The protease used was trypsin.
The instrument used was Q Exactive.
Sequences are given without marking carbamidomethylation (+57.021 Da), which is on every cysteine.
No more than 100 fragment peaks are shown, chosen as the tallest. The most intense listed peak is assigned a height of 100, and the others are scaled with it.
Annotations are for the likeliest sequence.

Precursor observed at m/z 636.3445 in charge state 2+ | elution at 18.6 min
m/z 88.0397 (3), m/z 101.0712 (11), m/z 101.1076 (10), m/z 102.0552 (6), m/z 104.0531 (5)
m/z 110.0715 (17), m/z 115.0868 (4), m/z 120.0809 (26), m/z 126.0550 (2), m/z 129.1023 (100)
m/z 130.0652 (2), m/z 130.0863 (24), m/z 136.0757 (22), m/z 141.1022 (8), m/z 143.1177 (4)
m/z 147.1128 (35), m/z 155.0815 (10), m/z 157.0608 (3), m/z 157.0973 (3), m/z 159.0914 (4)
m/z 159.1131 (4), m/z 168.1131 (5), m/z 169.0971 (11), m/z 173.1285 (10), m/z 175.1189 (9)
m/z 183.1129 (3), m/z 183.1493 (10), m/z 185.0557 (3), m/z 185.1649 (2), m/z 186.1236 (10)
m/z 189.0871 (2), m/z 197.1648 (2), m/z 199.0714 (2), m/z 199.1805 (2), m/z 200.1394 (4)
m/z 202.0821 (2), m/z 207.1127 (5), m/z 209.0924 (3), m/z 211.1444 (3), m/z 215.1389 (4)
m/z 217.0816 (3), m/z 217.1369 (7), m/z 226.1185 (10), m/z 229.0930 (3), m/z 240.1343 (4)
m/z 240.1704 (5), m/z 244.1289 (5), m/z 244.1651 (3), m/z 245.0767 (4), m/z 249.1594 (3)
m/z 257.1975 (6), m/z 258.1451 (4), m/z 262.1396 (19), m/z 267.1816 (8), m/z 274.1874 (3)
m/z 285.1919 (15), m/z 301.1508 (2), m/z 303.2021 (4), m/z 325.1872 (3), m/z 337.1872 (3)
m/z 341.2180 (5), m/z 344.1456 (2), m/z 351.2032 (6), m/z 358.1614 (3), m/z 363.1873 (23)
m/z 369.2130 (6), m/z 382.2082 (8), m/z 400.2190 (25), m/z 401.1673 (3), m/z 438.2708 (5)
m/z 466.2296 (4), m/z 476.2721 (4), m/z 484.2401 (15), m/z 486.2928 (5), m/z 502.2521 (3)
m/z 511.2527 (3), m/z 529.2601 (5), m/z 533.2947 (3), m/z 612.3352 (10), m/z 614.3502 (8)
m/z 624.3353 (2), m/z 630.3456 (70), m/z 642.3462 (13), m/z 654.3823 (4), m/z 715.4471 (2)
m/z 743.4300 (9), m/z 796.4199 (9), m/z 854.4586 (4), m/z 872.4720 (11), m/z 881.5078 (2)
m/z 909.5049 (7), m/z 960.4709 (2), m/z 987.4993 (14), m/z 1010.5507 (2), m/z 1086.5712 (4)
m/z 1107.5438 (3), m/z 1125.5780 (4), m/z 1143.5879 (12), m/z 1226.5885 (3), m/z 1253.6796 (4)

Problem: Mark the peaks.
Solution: 147.11 (y1), 262.14 (y2), 363.19 (y3), 476.27 (y4), 533.29 (y5), 630.35 (y6), 743.43 (y7), 872.47 (y8), 987.50 (y9), 1086.57 (y10), 1143.59 (y11), 186.12 (b2), 285.19 (b3), 400.22 (b4), 529.26 (b5), 642.35 (b6), 796.42 (b8), 909.50 (b9), 1010.55 (b10), 1125.58 (b11), 129.10 (y1-18), 130.09 (y1-17), 244.13 (y2-18), 612.34 (y6-18), 854.46 (y8-18), 168.11 (b2-18), 169.10 (b2-17), 267.18 (b3-18), 382.21 (b4-18), 511.25 (b5-18), 624.34 (b6-18), 101.11 (a1), 257.20 (a3), 614.35 (a6), 881.51 (a9), 155.08 (int(PG)), 157.10 (int(GV)), 183.15 (int(IP-28)), 189.09 (int(TD-28)), 199.07 (int(TD-18)), 211.14 (int(IP)), 215.14 (int(LT)), 217.08 (int(TD)), 245.08 (int(N[+0.9840]E)), 344.15 (int(VN[+0.9840]E)), 358.16 (int(N[+0.9840]EI)), 369.21 (int(PGLT)), 401.17 (int(GVN[+0.9840]E)), 484.24 (int(PGLTD)), 88.04 (imm. D), 102.06 (imm. E)

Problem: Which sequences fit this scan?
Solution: KGVN[+0.9840]EIPGLTDK - secure, 99%

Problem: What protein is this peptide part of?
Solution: 40S ribosomal protein S6 (PF3D7_1342000, Q8IDR9), residues 116 to 127.